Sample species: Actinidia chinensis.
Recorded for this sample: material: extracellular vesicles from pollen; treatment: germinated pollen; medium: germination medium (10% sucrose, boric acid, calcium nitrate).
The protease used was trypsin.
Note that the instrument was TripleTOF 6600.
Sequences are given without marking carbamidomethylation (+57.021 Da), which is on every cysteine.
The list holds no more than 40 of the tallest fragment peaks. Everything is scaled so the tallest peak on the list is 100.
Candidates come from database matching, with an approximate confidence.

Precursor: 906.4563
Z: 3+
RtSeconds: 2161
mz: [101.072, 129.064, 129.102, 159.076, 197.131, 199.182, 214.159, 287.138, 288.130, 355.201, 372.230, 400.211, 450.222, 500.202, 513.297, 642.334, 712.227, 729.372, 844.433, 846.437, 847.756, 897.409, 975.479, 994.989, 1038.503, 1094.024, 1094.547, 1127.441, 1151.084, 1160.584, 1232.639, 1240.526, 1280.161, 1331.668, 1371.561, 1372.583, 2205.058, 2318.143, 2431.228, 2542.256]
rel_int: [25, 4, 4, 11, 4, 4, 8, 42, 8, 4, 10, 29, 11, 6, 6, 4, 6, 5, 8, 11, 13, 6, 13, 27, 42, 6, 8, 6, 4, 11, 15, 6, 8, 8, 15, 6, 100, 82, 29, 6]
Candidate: SAQIIESSDVNELVEKEPWLSSEK
Posterior probability: 99%
Mods: none
Elemental formula: C118H189N29O44
Calculated mass: 2716.3443 Da
Precursor error: +1.0 ppm
Share of listed intensity explained: 79%
Bond coverage: 12 of 23
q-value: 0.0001
Source protein: ATP citrate synthase (CEY00_Acc14211, A0A2R6QR46)
Protein positions: 31-54
Stretches of unproven order: S1-A2, S8-V10, N11-L13, E15-K16, P18-L20, S21-K24
Annotation:
  2205.06 y19
  2318.14 y20
  287.14 b3
  1038.50 y18^2
  400.21 b4
  2431.23 y21
  994.99 y17^2
  101.07 immonium Q
  1232.64 y10
  975.48 y8
  159.08 b2
  450.22 y4
  846.44 y7
  844.43 y14^2
  1280.16 y22^2
  1331.67 y11
  513.30 b5
  1094.02 y19-18^2
  2542.26 y22-17
  729.37 b7
  642.33 b6
  129.10 y1-18